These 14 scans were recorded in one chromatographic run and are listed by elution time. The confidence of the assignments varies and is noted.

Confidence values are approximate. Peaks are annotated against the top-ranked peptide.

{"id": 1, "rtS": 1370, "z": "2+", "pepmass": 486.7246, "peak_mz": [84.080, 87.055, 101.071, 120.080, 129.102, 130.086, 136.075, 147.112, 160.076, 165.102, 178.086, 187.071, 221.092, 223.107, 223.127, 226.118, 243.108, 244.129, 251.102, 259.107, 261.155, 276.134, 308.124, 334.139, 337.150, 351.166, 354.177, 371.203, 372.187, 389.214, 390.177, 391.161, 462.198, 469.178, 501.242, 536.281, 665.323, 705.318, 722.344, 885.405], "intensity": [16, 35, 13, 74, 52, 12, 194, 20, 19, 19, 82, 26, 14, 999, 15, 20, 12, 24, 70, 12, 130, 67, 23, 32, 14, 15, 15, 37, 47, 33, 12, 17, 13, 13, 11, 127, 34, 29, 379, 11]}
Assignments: 84.080 = immonium K-NH3; 87.055 = immonium N; 101.071 = immonium Q; 120.080 = immonium F; 129.102 = y1-H2O; 130.086 = y1-NH3; 136.075 = immonium Y; 147.112 = y1; 187.071 = int. GE; 221.092 = int. YG; 223.107 = a2; 243.108 = int. QN; 244.129 = y2-NH3; 251.102 = b2; 261.155 = y2; 276.134 = int. FQ; 308.124 = b3; 334.139 = int. GEF; 371.203 = y3-H2O; 372.187 = y3-NH3; 389.214 = y3; 390.177 = int. FQN; 462.198 = int. GEFQ; 536.281 = y4; 665.323 = y5; 705.318 = y6-NH3; 722.344 = y6; 885.405 = y7
Top candidate: SYGEFQNK
Reliability: 0.99
Not ruled out: none

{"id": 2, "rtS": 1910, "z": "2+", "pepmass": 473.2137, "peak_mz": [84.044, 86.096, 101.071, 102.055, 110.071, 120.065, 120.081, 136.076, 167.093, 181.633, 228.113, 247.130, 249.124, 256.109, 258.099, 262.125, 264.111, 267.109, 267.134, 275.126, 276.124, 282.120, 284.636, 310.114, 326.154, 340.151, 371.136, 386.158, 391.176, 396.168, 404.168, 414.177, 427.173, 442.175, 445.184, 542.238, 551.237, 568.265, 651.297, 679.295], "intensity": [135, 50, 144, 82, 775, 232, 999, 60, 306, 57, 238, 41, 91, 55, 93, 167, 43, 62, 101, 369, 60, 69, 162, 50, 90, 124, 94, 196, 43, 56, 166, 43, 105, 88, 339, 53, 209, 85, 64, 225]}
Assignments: 84.044 = immonium E-H2O; 101.071 = immonium Q; 102.055 = y1-H2O; 110.071 = immonium H; 120.065 = y1; 120.081 = immonium F; 247.130 = a2; 249.124 = y2-H2O; 267.109 = int. HE; 267.134 = y2; 275.126 = b2; 276.124 = b4(2+); 340.151 = b5(2+); 386.158 = b3-H2O; 396.168 = y6-NH3(2+); 404.168 = b3; 414.177 = int. HEF; 542.238 = int. HEFQ; 551.237 = b4; 651.297 = a5; 679.295 = b5
Top candidate: HHEFQFT
Reliability: 0.95
Not ruled out: none

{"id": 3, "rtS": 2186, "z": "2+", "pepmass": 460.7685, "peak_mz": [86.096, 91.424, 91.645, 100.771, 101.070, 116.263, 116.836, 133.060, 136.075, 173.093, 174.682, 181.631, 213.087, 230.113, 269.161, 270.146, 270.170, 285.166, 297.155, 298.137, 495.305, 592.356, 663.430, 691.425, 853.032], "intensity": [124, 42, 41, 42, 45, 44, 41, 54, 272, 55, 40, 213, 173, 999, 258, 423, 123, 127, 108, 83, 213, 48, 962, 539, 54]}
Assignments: 86.096 = immonium L/I; 101.070 = a2; 133.060 = y1; 213.087 = y2-NH3; 230.113 = y2; 285.166 = b3; 495.305 = b5; 592.356 = b6; 663.430 = a7; 691.425 = b7
Top candidate: AGRPIPVPN
Reliability: 0.99
Not ruled out: none

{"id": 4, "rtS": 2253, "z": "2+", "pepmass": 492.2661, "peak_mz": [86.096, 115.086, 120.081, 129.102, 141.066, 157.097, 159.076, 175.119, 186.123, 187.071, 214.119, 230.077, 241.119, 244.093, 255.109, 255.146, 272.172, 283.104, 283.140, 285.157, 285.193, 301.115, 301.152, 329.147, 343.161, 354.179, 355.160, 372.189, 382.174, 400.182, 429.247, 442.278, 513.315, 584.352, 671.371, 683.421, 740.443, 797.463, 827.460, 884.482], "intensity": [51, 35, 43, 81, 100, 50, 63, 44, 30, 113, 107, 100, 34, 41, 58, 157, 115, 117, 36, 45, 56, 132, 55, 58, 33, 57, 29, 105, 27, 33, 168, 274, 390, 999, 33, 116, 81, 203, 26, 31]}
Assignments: 86.096 = immonium L/I; 129.102 = int. GV-CO; 157.097 = int. GV; 159.076 = a2; 175.119 = y1; 187.071 = b2; 214.119 = int. GGV; 230.077 = int. DGG; 244.093 = b3; 255.146 = y2-NH3; 272.172 = y2; 283.104 = b4-H2O; 285.157 = int. GGVA; 301.115 = b4; 329.147 = int. DGGV; 372.189 = a5; 382.174 = b5-H2O; 400.182 = b5; 442.278 = y4; 513.315 = y5; 584.352 = y6; 683.421 = y7; 740.443 = y8; 797.463 = y9
Top candidate: ADGGVAAGLPR
Reliability: 0.99
Not ruled out: none

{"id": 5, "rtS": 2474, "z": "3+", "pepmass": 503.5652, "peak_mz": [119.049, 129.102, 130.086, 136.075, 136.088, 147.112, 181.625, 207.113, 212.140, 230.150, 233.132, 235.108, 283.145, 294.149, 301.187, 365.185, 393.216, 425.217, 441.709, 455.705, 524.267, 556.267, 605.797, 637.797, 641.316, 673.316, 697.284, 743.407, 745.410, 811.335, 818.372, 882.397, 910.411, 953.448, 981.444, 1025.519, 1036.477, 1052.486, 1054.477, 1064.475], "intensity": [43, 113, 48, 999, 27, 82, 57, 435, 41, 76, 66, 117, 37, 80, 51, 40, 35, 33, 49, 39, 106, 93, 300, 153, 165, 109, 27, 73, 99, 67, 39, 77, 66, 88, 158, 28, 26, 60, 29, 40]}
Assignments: 129.102 = y1-H2O; 130.086 = y1-NH3; 136.075 = immonium Y; 147.112 = y1; 207.113 = a2; 230.150 = y2-CH4SO; 235.108 = b2; 294.149 = y2; 301.187 = y3-CH4SO; 365.185 = y3; 393.216 = y7-CH4SO(2+); 425.217 = y7(2+); 524.267 = y9-CH4SO(2+); 556.267 = y9(2+); 605.797 = y10-CH4SO(2+); 637.797 = y10(2+); 641.316 = y11-CH4SO(2+); 673.316 = y11(2+)
Top candidate: YAYFDRDNVAM[+15.9949]K
Reliability: 0.99
Not ruled out: none

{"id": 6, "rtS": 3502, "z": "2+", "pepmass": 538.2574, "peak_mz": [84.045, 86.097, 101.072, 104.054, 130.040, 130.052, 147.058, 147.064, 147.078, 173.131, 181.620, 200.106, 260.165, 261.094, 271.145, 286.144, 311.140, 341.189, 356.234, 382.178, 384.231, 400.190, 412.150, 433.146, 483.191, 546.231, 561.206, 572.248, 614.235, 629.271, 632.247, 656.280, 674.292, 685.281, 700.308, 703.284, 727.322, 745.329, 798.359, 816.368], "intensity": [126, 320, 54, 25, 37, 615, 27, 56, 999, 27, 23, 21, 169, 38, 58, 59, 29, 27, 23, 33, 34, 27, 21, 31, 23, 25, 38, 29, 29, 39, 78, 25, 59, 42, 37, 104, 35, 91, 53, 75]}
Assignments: 84.045 = immonium E-H2O; 86.097 = immonium L/I; 101.072 = immonium Q; 104.054 = immonium M; 130.052 = y1-NH3; 147.078 = y1; 200.106 = int. GAA; 260.165 = y2; 261.094 = int. ME; 271.145 = int. GAAA; 286.144 = b3; 384.231 = y4-H2O; 433.146 = int. GDME; 546.231 = b5; 656.280 = b7-H2O; 674.292 = b7; 727.322 = b8-H2O; 745.329 = b8; 798.359 = b9-H2O; 816.368 = b9
Top candidate: IGDMEGAAAIQ
Reliability: 0.99
Not ruled out: none

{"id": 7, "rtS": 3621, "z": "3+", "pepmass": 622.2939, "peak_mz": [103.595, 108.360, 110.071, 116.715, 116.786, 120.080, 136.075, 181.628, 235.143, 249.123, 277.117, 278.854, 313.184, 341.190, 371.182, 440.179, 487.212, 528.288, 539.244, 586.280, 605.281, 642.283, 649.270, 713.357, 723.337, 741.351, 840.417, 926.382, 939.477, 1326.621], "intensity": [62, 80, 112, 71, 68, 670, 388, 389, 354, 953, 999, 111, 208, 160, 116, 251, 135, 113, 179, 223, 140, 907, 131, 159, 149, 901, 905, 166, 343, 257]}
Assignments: 110.071 = immonium H; 120.080 = immonium F; 136.075 = immonium Y; 249.123 = a2; 277.117 = b2; 341.190 = y3; 371.182 = y7(2+); 440.179 = b3; 539.244 = b4; 642.283 = y6; 713.357 = y14(2+); 723.337 = y7-H2O; 741.351 = y7; 840.417 = y8; 926.382 = b8; 939.477 = y9; 1326.621 = y13
Top candidate: FEYVN[+0.9840]GSQVVVGDEHGK
Reliability: 0.90
Not ruled out: none

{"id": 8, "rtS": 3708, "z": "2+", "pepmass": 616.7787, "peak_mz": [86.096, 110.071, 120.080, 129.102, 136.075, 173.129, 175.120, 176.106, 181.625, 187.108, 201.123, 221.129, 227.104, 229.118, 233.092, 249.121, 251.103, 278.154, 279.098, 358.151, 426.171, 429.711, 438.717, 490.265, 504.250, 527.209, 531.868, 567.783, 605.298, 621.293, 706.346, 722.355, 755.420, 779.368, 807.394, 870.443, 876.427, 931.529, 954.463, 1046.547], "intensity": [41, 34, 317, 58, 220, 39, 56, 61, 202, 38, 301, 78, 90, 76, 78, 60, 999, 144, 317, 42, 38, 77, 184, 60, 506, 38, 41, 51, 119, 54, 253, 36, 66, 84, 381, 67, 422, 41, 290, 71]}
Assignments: 120.080 = immonium F; 129.102 = y1-H2O; 136.075 = immonium Y; 227.104 = int. PE; 251.103 = a2; 278.154 = y2; 279.098 = b2; 426.171 = b3; 504.250 = y4; 605.298 = y5; 706.346 = y6; 807.394 = y7; 954.463 = y8
Top candidate: DYFTTTPEMK
Reliability: 0.99
Not ruled out: none

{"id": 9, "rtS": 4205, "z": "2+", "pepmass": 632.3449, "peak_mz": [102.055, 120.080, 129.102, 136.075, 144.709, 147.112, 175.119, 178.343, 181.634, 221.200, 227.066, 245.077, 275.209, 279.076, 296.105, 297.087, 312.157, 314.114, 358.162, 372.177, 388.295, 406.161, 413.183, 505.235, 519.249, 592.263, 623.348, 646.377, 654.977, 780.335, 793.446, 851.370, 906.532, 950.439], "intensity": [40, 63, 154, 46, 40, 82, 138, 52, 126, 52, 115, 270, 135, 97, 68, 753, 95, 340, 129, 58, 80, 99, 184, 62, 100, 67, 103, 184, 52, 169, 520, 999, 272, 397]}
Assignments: 102.055 = a1; 120.080 = immonium F; 129.102 = y1-H2O; 147.112 = y1; 227.066 = b2-H2O; 245.077 = b2; 275.209 = y2; 358.162 = b3; 372.177 = int. EEI; 388.295 = y3; 406.161 = int. FEE; 519.249 = int. LFEE; 623.348 = prec-H2O(2+); 646.377 = y5; 793.446 = y6; 906.532 = y7
Top candidate: EDILFEEIKK
Reliability: 0.99
Not ruled out: none

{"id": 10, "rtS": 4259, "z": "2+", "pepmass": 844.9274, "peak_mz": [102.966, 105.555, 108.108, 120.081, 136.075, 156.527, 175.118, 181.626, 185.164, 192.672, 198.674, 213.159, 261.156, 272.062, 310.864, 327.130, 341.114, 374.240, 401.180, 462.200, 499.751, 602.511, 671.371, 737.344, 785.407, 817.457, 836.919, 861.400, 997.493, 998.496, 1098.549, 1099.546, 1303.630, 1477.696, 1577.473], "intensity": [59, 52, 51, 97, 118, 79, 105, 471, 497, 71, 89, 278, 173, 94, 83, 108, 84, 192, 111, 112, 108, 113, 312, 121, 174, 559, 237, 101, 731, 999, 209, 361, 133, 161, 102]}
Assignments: 120.081 = immonium F; 185.164 = a2; 213.159 = b2; 261.156 = y3; 327.130 = int. PDN; 374.240 = y4; 671.371 = y7; 785.407 = y8; 997.493 = y10; 1098.549 = y11
Top candidate: LVSSGFTPDNPAELGGK
Reliability: 0.90
Not ruled out: none

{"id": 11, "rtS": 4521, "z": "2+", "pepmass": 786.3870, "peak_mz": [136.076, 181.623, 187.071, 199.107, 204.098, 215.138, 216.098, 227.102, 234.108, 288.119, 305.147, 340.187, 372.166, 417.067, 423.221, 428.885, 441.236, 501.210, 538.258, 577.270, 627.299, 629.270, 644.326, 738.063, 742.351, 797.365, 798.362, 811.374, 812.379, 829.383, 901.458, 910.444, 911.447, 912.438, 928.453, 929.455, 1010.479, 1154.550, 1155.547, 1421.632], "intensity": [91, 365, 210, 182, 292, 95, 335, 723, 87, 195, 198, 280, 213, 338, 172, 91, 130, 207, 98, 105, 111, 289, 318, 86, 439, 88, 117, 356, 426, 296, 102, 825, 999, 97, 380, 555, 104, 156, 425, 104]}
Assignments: 136.076 = immonium Y; 187.071 = y2-NH3; 199.107 = int. PE-CO; 204.098 = y2; 215.138 = int. IT; 216.098 = int. TN; 227.102 = int. PE; 288.119 = y3-NH3; 305.147 = y3; 340.187 = int. PEI; 372.166 = b3; 441.236 = int. PEIT; 501.210 = b4; 627.299 = y6-NH3; 629.270 = b5; 644.326 = y6; 742.351 = b6; 811.374 = b7-H2O; 829.383 = b7; 910.444 = b8-H2O; 928.453 = b8; 1154.550 = b10
Top candidate: AYHEQLSVPEITNA
Reliability: 0.99
Not ruled out: none

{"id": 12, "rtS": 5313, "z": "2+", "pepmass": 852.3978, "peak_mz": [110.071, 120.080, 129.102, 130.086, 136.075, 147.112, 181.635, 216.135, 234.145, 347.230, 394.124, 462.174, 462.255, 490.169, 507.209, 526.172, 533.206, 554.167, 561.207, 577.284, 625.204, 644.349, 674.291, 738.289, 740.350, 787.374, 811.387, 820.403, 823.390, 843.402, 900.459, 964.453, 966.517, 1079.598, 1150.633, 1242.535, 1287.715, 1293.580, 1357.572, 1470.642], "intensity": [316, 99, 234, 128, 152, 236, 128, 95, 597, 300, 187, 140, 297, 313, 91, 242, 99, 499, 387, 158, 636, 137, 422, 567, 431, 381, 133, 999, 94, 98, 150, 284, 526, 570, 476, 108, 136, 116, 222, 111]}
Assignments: 110.071 = immonium H; 129.102 = y1-H2O; 130.086 = y1-NH3; 136.075 = immonium Y; 147.112 = y1; 216.135 = y2-H2O; 234.145 = y2; 347.230 = y3; 394.124 = int. YDD; 462.255 = y4; 490.169 = b5-CH4SO; 507.209 = int. IYDD; 526.172 = a5; 554.167 = b5; 561.207 = b6-CH4SO; 577.284 = y5; 625.204 = b6; 644.349 = y11(2+); 674.291 = b7-CH4SO; 738.289 = b7; 740.350 = y6; 787.374 = b8-CH4SO; 820.403 = prec-CH4SO(2+); 843.402 = prec-H2O(2+); 900.459 = b9-CH4SO; 964.453 = b9; 966.517 = y8; 1079.598 = y9; 1150.633 = y10; 1242.535 = b11; 1293.580 = b12-CH4SO; 1357.572 = b12; 1470.642 = b13
Top candidate: DN[-17.0265]GM[+15.9949]HALIIYDDLSK
Reliability: 0.70
Not ruled out: none

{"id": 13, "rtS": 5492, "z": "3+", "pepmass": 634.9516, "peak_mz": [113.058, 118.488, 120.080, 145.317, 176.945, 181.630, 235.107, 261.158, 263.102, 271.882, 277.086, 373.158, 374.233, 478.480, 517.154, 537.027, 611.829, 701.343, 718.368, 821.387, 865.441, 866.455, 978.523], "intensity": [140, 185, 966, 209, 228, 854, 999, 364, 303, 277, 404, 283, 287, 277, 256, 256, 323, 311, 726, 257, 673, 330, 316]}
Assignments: 120.080 = immonium F; 235.107 = a2; 261.158 = y2; 263.102 = b2; 277.086 = int. EM[+15.9949]; 374.233 = y3; 701.343 = y6-NH3; 718.368 = y6; 865.441 = y7; 978.523 = y8
Top candidate: DFEEM[+15.9949]EQLFNTEINK
Reliability: 0.90
Not ruled out: none

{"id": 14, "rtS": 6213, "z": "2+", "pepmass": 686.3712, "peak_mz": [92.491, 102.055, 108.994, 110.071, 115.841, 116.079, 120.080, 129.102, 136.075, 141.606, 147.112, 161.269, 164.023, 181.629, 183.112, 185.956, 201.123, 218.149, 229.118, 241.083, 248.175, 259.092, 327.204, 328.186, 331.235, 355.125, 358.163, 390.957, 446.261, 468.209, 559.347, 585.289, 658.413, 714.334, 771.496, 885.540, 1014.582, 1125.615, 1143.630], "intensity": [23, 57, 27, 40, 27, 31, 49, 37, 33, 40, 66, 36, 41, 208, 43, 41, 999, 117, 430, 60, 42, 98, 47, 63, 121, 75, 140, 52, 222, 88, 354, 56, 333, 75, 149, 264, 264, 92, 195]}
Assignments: 102.055 = immonium E; 129.102 = y1-H2O; 147.112 = y1; 201.123 = a2; 218.149 = y2; 229.118 = b2; 241.083 = int. EE-H2O; 259.092 = int. EE; 327.204 = int. NLV; 328.186 = int. VID; 331.235 = y3; 358.163 = b3; 446.261 = y4; 559.347 = y5; 658.413 = y6; 714.334 = b6; 771.496 = y7; 885.540 = y8; 1014.582 = y9; 1125.615 = y10-H2O; 1143.630 = y10
Top candidate: DLEENLVIDLAK
Reliability: 0.99
Not ruled out: none

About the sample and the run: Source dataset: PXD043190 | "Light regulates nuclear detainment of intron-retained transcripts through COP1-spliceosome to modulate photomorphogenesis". The sample was obtained from Arabidopsis thaliana. Recorded for this sample: genotype: DCS1 overexpression (YFP tag); treatment: immunoprecipitation bait DCS1 (YFP tag). Peptides were produced with trypsin as the protease. Which instrument and fragmentation? Orbitrap Fusion and HCD.